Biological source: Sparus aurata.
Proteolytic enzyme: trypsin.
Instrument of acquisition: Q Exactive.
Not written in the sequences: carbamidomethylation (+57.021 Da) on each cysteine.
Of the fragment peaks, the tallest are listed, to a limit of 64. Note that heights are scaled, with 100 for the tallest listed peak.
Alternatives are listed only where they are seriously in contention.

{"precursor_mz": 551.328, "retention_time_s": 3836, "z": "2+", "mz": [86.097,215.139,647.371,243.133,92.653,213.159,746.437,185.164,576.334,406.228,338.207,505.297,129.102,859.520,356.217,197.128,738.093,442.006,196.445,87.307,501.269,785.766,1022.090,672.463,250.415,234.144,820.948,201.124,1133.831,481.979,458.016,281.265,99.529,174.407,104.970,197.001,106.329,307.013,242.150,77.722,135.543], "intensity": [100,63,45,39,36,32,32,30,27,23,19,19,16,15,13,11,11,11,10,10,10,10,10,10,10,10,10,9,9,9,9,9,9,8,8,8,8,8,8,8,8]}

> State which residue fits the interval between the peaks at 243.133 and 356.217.
Spacing 113.084 -> leucine or isoleucine (L/I), residue mass 113.084.

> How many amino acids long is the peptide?
Its length is 11 residues.

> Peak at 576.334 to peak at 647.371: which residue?
Subtraction gives 71.037, which matches the residue mass of alanine (A) (71.037).

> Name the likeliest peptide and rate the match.
ELIVAAVTASK
Match probability: 99%

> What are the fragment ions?
y2	234.144
y4	406.228
y5	505.297
y6	576.334
y7	647.371
y8	746.437
y9	859.520
b2	243.133
b3	356.217
y1-H2O	129.102
b3-H2O	338.207
a2	215.139
int. IV-CO	185.164
int. VT	201.124
int. IV	213.159
int. VAA	242.150
immonium L/I	86.097